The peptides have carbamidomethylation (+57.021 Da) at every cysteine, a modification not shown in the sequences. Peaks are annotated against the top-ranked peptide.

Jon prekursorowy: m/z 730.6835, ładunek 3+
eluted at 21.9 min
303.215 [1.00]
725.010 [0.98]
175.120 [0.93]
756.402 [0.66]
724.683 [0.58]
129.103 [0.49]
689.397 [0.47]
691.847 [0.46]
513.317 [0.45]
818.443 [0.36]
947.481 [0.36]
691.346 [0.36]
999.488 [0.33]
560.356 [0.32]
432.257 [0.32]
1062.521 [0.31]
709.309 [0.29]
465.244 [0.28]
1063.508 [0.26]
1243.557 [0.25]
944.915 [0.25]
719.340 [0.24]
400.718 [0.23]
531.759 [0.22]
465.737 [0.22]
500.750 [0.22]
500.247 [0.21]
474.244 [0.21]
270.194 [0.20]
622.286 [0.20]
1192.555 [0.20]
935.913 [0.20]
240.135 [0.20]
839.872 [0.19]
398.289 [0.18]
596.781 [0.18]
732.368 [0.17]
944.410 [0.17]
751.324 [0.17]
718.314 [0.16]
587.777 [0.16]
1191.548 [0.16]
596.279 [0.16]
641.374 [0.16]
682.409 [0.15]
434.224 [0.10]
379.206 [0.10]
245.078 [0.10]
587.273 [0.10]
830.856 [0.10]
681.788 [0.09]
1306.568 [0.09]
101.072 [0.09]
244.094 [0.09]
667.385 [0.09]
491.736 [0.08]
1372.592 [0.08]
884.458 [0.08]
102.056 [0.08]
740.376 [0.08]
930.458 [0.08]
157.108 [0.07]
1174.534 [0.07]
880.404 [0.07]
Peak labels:
y2	303.215
precursor-NH3+++	725.010
y1	175.120
b6	756.402
precursor-H2O+++	724.683
y5	689.397
b4	513.317
y6	818.443
y7	947.481
b8	999.488
y4	560.356
y3	432.257
y8	1062.521
y11-NH3++	709.309
y7-H2O++	465.244
b10	1243.557
b15++ M+1	944.915
y6-H2O++	400.718
y8++	531.759
y7-NH3++	465.737
b8++ M+1	500.750
b8++	500.247
y7++	474.244
b2	270.194
b10++	622.286
y9 M+1	1192.555
b15-NH3++	935.913
b3	398.289
y9++ M+1	596.781
b15++	944.410
b12++	751.324
y9	1191.548
y9++	596.279
b5	641.374
b7-NH3++	434.224
int DE	245.078
y9-H2O++	587.273
y13-NH3++	830.856
y10	1306.568
immonium Q	101.072
int DQ	244.094
b8-NH3++	491.736
b11	1372.592
b7	884.458
immonium E	102.056
y7-NH3	930.458
y1-H2O	157.108
y9-NH3	1174.534
First choice: RLKDQDQDEDEEEKEKR
Match confidence: 0.99
Molecular formula: C87H144N28O38
Precursor mass error: +4.1 ppm
Explained intensity: 79%
Source protein: General transcription factor IIF subunit 1 (GTF2F1, P35269)
Residues: 181-197
Species: Homo sapiens
Precursor neutral mass: 2189.029 Da
Residues whose order the peaks leave open: R1-L2

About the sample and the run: Source species: Homo sapiens. Sample conditions: material: cell line; strain: IOSE397. The proteins underwent trypsin digestion. Fragmentation technique: HCD.